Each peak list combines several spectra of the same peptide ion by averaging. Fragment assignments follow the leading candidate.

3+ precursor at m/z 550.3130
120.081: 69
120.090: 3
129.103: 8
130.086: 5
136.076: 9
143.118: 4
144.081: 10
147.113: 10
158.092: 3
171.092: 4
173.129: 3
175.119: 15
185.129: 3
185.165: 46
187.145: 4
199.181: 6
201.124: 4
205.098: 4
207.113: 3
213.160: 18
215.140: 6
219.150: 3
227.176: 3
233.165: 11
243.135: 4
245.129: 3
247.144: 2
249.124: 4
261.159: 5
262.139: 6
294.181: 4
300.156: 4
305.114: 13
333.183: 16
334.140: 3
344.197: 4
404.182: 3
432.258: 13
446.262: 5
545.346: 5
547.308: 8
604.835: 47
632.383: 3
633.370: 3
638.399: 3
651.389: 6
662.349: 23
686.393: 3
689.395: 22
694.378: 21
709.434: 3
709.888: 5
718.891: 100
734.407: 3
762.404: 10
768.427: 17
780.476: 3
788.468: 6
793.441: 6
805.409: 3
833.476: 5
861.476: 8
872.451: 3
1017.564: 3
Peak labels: y_1 +R = 175.12, y_4 +VGT = 432.26, y_5 +L = 545.35, y_7 +GS = 689.40, y_8 +V = 788.47, y_12²⁺ = 604.84, y_13²⁺ +D = 662.35, y_14²⁺ +L = 718.89, y_15²⁺ +V = 768.43, b_2 +LV = 213.16, b_7 = 762.40, b_8 +V = 861.48, b_10 +VG = 1017.56, y_1-NH3 = 158.09, y_14-H2O²⁺ = 709.89, a_2 = 185.17, a_7 = 734.41, a_8 = 833.48, int SL-CO = 173.13, int SL = 201.12
Ranked matches: {"LVLDGIEVVGSLVGTR and a sodium ion in place of a proton (+21.982 Da), position not fixed by the fragments": 0.99}
Source protein: Alcohol dehydrogenase, propanol-preferring (adhP, P39451)
Protein positions: 272-287
Protein's organism: Escherichia coli

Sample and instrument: The sample comes from Escherichia coli. Fragmentation type: HCD.